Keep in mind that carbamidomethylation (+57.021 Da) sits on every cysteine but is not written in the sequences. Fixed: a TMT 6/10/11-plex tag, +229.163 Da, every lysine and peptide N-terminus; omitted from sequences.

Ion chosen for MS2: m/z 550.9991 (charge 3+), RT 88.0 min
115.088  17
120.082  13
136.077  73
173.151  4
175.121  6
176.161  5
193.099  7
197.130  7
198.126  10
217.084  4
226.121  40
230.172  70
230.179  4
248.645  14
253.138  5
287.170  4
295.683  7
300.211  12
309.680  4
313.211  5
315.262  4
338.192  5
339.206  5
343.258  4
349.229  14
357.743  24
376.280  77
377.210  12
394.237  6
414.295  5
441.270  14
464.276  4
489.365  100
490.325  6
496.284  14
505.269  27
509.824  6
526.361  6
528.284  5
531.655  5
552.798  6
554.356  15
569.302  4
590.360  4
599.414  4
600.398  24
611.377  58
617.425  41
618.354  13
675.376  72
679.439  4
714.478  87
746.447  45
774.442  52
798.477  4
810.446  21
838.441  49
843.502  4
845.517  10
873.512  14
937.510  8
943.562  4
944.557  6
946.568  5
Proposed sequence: M[Oxidation]QLGYVPQLK
Reliability: secure
Close rivals: n/a
Formula: C70[13C]8H129N15[15N]2O19S
Error: +10.5 ppm
Cleavages seen: 9 of 9
Precursor neutral mass: 1649.975 Da
Order not shown by the fragments: none
Annotated peaks: {"y1": 376.280, "y2": 489.365, "y3": 617.425, "y4": 714.478, "y4++": 357.743, "b1": 377.210, "b2": 505.269, "b3": 618.354, "b4": 675.376, "b5": 838.441, "b6": 937.510, "y3-H2O": 599.414, "y3-NH3": 600.398, "y4-NH3++": 349.229, "b2-CH4SO": 441.270, "b3-CH4SO": 554.356, "b4-CH4SO": 611.377, "b5-CH4SO": 774.442, "b6-CH4SO": 873.512, "a3": 590.360, "a5": 810.446, "int(VP)": 197.130, "int(PQ-CO)": 198.126, "int(PQ)": 226.121, "int(PQL)": 339.206, "Y immonium": 136.077, "whole tag": 230.172}

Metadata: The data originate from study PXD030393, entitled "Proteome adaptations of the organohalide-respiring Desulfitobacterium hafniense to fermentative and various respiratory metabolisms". Sample: Desulfitobacterium hafniense DCB-2. The sample: strain: DCB-2; material: cells; extract: OFF-Gel peptide fraction; fraction: 12. The peptides result from digestion with trypsin. Mass spectrometer: Orbitrap Fusion Lumos. Fragmentation method: HCD.